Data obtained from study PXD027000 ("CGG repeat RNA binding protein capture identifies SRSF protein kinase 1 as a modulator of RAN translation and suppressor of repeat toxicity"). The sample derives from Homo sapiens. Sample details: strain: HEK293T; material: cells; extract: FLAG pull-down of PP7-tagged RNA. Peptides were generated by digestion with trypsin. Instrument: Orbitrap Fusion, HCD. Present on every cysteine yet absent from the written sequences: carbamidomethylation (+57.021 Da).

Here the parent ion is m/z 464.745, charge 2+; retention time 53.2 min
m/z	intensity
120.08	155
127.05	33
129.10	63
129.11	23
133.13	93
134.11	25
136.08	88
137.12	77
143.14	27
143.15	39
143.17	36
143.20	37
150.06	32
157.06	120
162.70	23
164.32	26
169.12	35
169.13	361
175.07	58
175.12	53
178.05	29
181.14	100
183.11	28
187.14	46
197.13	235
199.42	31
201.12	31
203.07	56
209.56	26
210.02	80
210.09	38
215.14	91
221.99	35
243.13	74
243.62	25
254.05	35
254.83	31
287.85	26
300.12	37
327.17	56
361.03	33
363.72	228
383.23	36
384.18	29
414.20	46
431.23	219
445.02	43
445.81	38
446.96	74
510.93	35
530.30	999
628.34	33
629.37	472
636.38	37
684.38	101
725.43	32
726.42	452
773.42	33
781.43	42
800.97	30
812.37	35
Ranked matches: {"SDPVVSYR[+6.0201]": "confident"}
Modifications: a heavy SILAC label on R8
Theoretical neutral mass: 927.4757 Da
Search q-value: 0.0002
Peak assignments: 136.08 imm Y; 169.13 internal PV-CO; 175.07 a(2); 181.14 y(1); 197.13 internal PV; 203.07 b(2); 300.12 b(3); 327.17 y(2)-NH3; 363.72 y(6)(2+); 383.23 internal PVVS; 414.20 y(3)-NH3; 431.23 y(3); 530.30 y(4); 629.37 y(5); 726.42 y(6)